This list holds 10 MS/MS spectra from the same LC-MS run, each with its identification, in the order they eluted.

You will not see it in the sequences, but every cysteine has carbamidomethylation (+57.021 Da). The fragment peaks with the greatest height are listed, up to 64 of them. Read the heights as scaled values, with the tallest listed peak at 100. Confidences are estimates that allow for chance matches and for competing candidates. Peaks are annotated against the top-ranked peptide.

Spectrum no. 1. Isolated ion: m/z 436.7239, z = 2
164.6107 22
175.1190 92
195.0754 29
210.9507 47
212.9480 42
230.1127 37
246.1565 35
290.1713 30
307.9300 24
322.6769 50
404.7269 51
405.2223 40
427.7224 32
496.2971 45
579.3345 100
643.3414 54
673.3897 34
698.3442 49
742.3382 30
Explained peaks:
579.3345: y5-CH4SO
175.1190: y1
643.3414: y5
404.7269: precursor-CH4SO^2
496.2971: y4
230.1127: b2
246.1565: y2
427.7224: precursor-H2O^2
Ranking:
1. TQM[+15.9949]HLAR	secure, 99%
Share of listed intensity explained: 53%
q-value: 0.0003

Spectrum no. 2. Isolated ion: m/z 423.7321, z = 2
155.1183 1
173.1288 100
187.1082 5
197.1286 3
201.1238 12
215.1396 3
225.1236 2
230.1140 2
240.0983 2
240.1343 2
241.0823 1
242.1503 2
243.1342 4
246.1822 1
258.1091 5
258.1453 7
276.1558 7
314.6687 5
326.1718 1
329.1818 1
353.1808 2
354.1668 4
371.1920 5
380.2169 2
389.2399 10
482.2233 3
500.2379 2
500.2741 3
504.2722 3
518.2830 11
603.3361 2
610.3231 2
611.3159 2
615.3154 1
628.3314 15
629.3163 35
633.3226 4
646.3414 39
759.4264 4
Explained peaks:
173.1288: a2
646.3414: y5
629.3163: y5-NH3
628.3314: y5-H2O
201.1238: b2
518.2830: y4
389.2399: y3
276.1558: y2
258.1453: y2-H2O
371.1920: int(LQE)
258.1091: int(QE)
314.6687: y5-H2O^2
759.4264: y6
243.1342: int(EL)
215.1396: int(EL-CO)
500.2741: y4-H2O
353.1808: int(LQE-H2O)
500.2379: int(QELE)
240.0983: int(QE-H2O)
380.2169: y6^2
225.1236: int(EL-H2O)
242.1503: int(LQ)
230.1140: int(QE-CO)
329.1818: b3
Ranking:
1. SLQELEK	secure, 99%
Share of listed intensity explained: 88%
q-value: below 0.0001

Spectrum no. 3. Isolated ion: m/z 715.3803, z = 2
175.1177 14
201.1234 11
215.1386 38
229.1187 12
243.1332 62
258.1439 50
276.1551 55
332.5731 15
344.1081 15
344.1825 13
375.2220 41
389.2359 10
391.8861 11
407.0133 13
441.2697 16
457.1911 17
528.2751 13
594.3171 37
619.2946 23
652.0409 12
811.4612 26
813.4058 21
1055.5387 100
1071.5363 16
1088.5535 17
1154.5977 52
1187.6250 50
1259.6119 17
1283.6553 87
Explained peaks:
1055.5387: b9
1283.6553: b11
243.1332: b2
276.1551: y2
1154.5977: b10
1187.6250: y10
258.1439: y2-H2O
375.2220: y3
215.1386: a2
594.3171: y10^2
811.4612: b7
619.2946: y5
1088.5535: y9
1071.5363: y9-NH3
441.2697: b4
528.2751: b9^2
229.1187: int(EV)
201.1234: int(EV-CO)
Ranking:
1. IEVVVRDEDVEK	secure, 99%
Share of listed intensity explained: 82%
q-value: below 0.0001

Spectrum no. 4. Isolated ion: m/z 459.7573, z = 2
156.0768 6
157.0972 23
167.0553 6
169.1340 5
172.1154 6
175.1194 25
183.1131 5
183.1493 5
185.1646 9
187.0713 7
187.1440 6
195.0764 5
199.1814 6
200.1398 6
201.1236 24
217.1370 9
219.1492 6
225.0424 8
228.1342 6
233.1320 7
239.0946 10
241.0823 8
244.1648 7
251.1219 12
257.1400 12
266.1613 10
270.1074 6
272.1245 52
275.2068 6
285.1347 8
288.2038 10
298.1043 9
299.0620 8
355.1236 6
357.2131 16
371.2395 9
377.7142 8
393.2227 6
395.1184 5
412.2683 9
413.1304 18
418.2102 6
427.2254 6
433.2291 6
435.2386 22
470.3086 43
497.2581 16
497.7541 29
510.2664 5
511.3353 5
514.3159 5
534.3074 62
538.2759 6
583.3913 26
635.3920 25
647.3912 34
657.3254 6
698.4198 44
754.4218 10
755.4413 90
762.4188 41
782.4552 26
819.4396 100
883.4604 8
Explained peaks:
819.4396: y7
755.4413: y7-CH4SO
534.3074: y4
272.1245: b3
698.4198: y6-CH4SO
470.3086: y4-CH4SO
762.4188: y6
647.3912: y5
583.3913: y5-CH4SO
175.1194: y1
157.0972: b2
435.2386: y3
288.2038: y2
371.2395: y3-CH4SO
418.2102: y3-NH3
Ranking:
1. VGDIVM[+15.9949]IR	secure, 99%
Share of listed intensity explained: 57%
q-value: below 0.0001

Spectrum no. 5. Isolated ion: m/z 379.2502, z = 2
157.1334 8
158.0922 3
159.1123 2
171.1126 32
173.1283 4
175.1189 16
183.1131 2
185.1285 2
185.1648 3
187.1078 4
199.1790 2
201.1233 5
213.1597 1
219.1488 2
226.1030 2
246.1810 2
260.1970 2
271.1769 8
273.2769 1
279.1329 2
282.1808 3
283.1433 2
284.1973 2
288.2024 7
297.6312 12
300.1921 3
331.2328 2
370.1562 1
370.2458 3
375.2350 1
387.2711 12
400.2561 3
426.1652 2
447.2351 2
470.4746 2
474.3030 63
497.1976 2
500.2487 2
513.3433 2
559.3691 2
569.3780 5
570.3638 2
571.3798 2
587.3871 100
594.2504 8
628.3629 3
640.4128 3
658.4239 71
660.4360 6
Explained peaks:
587.3871: y5
658.4239: y6
474.3030: y4
171.1126: b2
175.1189: y1
387.2711: y3
271.1769: y2-NH3
157.1334: int(AL-CO)
288.2024: y2
201.1233: int(LS)
569.3780: y5-H2O
173.1283: int(LS-CO)
187.1078: int(SV)
158.0922: y1-NH3
640.4128: y6-H2O
185.1648: int(VL-CO)
300.1921: int(LSV)
282.1808: int(LSV-H2O)
370.2458: precursor-H2O^2
570.3638: y5-NH3
185.1285: int(AL)
159.1123: int(SV-CO)
284.1973: b3
183.1131: int(LS-H2O)
213.1597: int(VL)
Ranking:
1. VALSVLR	secure, 99%
Share of listed intensity explained: 85%
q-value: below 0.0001

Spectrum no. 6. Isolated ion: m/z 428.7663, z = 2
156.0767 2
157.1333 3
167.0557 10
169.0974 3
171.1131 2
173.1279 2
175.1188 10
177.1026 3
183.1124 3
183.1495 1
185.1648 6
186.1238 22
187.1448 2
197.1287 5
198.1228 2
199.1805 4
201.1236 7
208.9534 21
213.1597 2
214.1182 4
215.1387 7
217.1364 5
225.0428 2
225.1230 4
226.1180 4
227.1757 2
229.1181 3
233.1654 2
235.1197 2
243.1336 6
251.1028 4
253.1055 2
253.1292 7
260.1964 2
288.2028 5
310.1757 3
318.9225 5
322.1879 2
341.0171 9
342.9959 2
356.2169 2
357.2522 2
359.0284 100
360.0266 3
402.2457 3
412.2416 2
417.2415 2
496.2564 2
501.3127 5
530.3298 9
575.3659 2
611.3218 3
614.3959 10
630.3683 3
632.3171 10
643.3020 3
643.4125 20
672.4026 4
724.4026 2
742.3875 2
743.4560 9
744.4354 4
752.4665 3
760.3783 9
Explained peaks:
614.3959: y5
175.1188: y1
215.1387: a2
243.1336: b2
288.2028: y2
501.3127: y4
225.1230: b2-H2O
402.2457: y3
356.2169: b3
Ranking:
1. IEIVNLR	probable, 90%
Share of listed intensity explained: 13%
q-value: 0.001

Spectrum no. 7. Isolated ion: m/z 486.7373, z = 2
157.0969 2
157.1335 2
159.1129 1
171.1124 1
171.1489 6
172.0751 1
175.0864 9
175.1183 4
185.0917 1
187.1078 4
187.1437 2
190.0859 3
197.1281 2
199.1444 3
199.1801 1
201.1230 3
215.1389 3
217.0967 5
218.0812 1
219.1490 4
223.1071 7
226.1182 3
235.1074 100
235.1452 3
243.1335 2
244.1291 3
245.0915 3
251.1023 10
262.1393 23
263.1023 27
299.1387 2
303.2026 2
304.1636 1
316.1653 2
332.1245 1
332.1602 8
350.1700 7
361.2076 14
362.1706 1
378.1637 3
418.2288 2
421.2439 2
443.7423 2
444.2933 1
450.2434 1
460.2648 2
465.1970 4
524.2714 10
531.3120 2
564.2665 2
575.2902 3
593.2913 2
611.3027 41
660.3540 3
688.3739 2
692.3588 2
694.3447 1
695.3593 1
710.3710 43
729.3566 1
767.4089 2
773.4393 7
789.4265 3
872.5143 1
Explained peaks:
235.1074: a2
710.3710: y6
611.3027: y5
263.1023: b2
262.1393: y2
361.2076: y3
524.2714: y4
251.1023: int(SY)
332.1602: int(VSY-H2O)
350.1700: int(VSY)
223.1071: int(SY-CO)
187.1078: int(VS)
465.1970: int(SYVD)
244.1291: y2-H2O
245.0915: b2-H2O
378.1637: int(YVD)
692.3588: y6-H2O
593.2913: y5-H2O
362.1706: b3
159.1129: int(VS-CO)
Ranking:
1. DFVSYVDK	secure, 99%
Share of listed intensity explained: 74%
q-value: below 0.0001

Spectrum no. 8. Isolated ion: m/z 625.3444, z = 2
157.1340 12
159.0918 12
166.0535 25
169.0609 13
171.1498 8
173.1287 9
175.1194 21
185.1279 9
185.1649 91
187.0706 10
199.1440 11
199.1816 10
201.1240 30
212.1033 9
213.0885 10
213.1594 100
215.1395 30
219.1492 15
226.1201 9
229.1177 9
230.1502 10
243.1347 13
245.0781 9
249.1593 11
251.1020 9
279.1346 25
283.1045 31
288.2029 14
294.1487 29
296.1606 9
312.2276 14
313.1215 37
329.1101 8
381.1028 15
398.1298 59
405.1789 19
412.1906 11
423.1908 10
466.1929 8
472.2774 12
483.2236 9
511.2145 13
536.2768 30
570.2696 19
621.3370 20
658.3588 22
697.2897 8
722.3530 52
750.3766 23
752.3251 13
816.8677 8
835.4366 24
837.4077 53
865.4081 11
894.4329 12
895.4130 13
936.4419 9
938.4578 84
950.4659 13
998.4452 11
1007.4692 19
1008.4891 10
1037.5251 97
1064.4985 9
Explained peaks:
213.1594: b2
1037.5251: y9
185.1649: a2
938.4578: y8
837.4077: y7
750.3766: y6
175.1194: y1
621.3370: y5
288.2029: y2
312.2276: b3
Ranking:
1. LVVTSEFGEIR	secure, 99%
Share of listed intensity explained: 38%
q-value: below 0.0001
Probably mixed in: EGNDLWLEM[+15.9949]K/2 at m/z 625.79, with b2 187.0706, y2 294.1487, y3 423.1908, y4 536.2768, y5 722.3530, y6 835.4366, y7 950.4659

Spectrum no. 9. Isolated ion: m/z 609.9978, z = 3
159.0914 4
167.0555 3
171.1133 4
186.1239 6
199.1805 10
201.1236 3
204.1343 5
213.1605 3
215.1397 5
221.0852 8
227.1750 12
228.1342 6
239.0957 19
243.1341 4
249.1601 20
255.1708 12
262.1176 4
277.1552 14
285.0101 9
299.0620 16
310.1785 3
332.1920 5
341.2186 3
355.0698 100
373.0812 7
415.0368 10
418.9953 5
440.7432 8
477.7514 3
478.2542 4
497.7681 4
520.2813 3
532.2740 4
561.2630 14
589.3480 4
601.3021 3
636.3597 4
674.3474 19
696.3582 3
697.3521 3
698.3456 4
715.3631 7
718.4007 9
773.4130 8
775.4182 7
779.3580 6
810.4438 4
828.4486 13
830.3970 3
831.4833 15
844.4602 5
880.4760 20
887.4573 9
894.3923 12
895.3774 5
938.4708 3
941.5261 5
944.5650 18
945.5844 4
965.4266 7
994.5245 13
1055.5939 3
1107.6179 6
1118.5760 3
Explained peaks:
674.3474: y7
561.2630: y6
828.4486: b8
887.4573: y9
773.4130: y8
715.3631: b7
186.1239: y2-H2O
204.1343: y2
332.1920: y4
941.5261: b9
810.4438: b8-H2O
697.3521: b7-H2O
Ranking:
1. AGIDKETLINVLNDGAGK	probable, 90%
Share of listed intensity explained: 17%
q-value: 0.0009

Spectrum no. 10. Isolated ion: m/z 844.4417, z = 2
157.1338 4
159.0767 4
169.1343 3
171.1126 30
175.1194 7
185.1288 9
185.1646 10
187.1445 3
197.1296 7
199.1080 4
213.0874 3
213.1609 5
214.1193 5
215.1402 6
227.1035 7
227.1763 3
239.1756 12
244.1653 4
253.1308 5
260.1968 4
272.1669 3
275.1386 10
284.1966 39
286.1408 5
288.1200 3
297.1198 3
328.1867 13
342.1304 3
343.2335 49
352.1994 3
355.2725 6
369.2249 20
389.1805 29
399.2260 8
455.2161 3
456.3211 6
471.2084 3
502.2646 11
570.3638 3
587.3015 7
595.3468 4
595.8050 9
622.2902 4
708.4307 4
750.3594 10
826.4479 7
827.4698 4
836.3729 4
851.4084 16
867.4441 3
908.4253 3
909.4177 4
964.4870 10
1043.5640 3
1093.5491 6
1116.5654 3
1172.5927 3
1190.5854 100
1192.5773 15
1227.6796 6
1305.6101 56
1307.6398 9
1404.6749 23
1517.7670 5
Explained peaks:
1190.5854: y10
1305.6101: y11
284.1966: b3
171.1126: b2
1404.6749: y12
369.2249: y3
851.4084: y7
328.1867: int(LVD)
185.1646: int(LV-CO)
964.4870: y8
750.3594: y6
595.8050: y10^2
185.1288: int(AL)
399.2260: int(ALVD)
197.1296: int(LT-H2O)
587.3015: y5
227.1035: int(PE)
175.1194: y1
1093.5491: y9
215.1402: int(LT)
213.1609: int(LV)
1517.7670: y13
199.1080: int(PE-CO)
157.1338: int(AL-CO)
595.3468: b6
455.2161: int(DPEL)
352.1994: y3-NH3
1172.5927: y10-H2O
187.1445: int(LT-CO)
272.1669: y2
342.1304: int(DPE)
213.0874: int(DP)
Ranking:
1. VALVDPELTYSMPPR	secure, 99%
Share of listed intensity explained: 65%
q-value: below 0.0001

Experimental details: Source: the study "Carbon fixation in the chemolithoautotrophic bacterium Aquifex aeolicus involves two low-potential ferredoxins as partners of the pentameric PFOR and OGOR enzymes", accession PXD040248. The sample was obtained from Aquifex aeolicus. Recorded for this sample: strain: VF5; material: cells; medium: SME mineral medium with thiosulfate under H2/CO2; time: late exponential phase; extract: total protein extract (5% SDS), S-Trap digestion. The enzyme used for digestion was trypsin. Instrument and fragmentation method: Q Exactive, HCD.